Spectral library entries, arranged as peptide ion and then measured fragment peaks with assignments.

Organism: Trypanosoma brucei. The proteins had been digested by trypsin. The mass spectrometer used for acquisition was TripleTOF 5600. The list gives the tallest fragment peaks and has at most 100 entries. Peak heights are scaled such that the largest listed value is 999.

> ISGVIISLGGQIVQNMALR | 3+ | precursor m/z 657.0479
173.128[26] "a2", 175.120[53] "y1", 201.124[31] "b2", 228.135[27] "VQ internal", 240.136[40] "b3-H2O", 243.111[59] "QN internal", 244.132[54] "SGV internal", 258.147[43] "b3"
270.185[23] "GVI internal", 271.175[17] "y2-NH3", 288.203[67] "y2", 312.190[18], 314.212[24] "IIS internal", 329.218[140] "a4", 332.196[31], 339.203[25] "b4-H2O"
342.180[17] "VQN internal", 356.194[41] "LGGQ internal", 357.215[225] "b4", 357.689[27], 358.207[26], 359.240[115] "y3", 366.696[31] "y6^2+", 371.227[17] "ISLG internal"
383.251[17], 408.196[17], 416.229[82] "y7^2+", 425.212[25], 425.275[26], 426.233[40], 442.304[69] "a5", 443.226[83]
445.280[24], 452.287[34] "b5-H2O", 455.262[21] "IVQN internal", 470.298[297] "b5", 472.772[40] "y8^2+", 490.279[116] "y4", 511.298[21], 513.299[22]
528.312[36], 538.303[40], 539.317[87], 555.388[49] "a6", 556.312[116], 565.305[18] "y10^2+", 565.374[29] "b6-H2O", 568.334[18]
583.383[267] "b6", 586.335[41], 587.311[50], 593.824[56] "y11^2+", 604.323[492] "y5", 650.363[62] "y12^2+", 652.406[141] "b7-H2O", 655.380[33]
669.399[51], 670.415[94] "b7", 697.352[17], 714.383[49], 715.357[98] "y6-NH3", 727.443[21], 732.382[999] "y6", 740.438[22]
743.356[21], 765.487[55] "b8-H2O", 768.464[19], 782.486[23], 783.494[110] "b8", 814.433[52] "y7-NH3", 831.452[954] "y7", 840.528[24] "b9"
842.422[44], 897.538[55] "b10", 912.515[26], 914.573[50], 927.507[29] "y8-NH3", 944.535[305] "y8", 1007.592[42] "b11-H2O", 1025.603[416] "b11"
1066.686[17], 1072.591[62] "y9", 1120.662[28] "b12-H2O", 1129.615[66] "y10", 1138.679[228], 1138.687[58] "b12", 1169.614[41] "y11-NH3", 1186.636[173] "y11"
1237.746[55], 1237.755[32] "b13", 1299.743[27], 1369.729[18] "y13-NH3", 1386.752[145] "y13", 1386.757[56], 1499.842[67] "y14", 1610.909[26] "b16"
1612.918[57] "y15", 1681.921[26] "b17", 1769.007[23] "y17", 1969.120[83] "precursor"
Estimated confidence: confident, 99%

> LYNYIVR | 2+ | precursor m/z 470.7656
136.077[78] "immonium Y", 175.120[12] "y1", 249.162[287] "a2", 250.121[19] "YN-CO internal", 274.189[31] "y2", 277.157[152] "b2", 278.115[25] "YN internal", 387.272[62] "y3"
391.204[58] "b3", 414.227[14] "y6^2+", 462.256[24] "precursor-NH3^2+", 485.290[13], 526.269[18] "a4", 550.332[148] "y4", 551.344[17] "y4 isotope", 554.262[20] "b4"
554.342[11], 589.337[11], 647.348[52] "y5-NH3", 664.378[999] "y5", 667.341[12] "b5", 675.348[23], 810.421[33] "y6-NH3", 827.445[279] "y6"
838.401[34]
Estimated confidence: confident, 99%

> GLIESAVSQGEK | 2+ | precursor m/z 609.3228
110.072[11], 143.120[55] "a2", 147.115[19] "y1", 171.112[47] "b2", 215.140[52] "IE-CO internal", 239.172[19], 243.136[116] "IE internal", 256.198[11] "a3"
276.161[11] "y2", 284.199[182] "b3", 300.156[21], 301.177[11], 311.170[11], 314.174[11], 330.168[24] "IES internal", 333.178[70] "y3"
341.185[13], 369.176[24], 385.244[32] "a4", 387.183[30] "ESAV internal", 399.224[11], 401.199[11] "IESA internal", 407.234[15], 413.242[112] "b4"
424.254[24], 440.210[21], 444.210[26] "y4-NH3", 461.236[74] "y4", 467.730[11] "y9^2+", 472.275[11] "a5", 482.262[16] "b5-H2O", 500.274[43] "b5"
513.240[15], 515.257[26] "y10-H2O^2+", 515.770[20] "y10-NH3^2+", 524.267[143] "y10^2+", 530.262[19] "y5-H2O", 531.241[15] "y5-NH3", 536.279[15], 539.269[13]
548.270[351] "y5", 553.289[31] "b6-H2O", 571.307[74] "b6", 572.294[15] "y11-NH3^2+", 607.329[11], 611.283[21], 642.385[24] "a7", 647.334[371] "y6"
648.315[22], 652.371[11] "b7-H2O", 659.320[13], 670.372[99] "b7", 677.331[13], 678.333[13], 689.385[13], 718.373[261] "y7"
757.396[25] "b8", 787.386[23] "y8-H2O", 801.396[13], 802.420[33], 805.399[963] "y8", 811.352[11], 867.471[11] "b9-H2O", 885.472[26] "b9"
898.443[10], 915.449[15], 916.441[112] "y9-H2O", 917.423[17] "y9-NH3", 934.446[999] "y9", 942.477[13] "b10", 1029.546[15] "y10-H2O", 1047.540[185] "y10"
1071.527[34] "b11", 1199.623[65], 1217.636[505] "precursor"
Estimated confidence: confident, 99%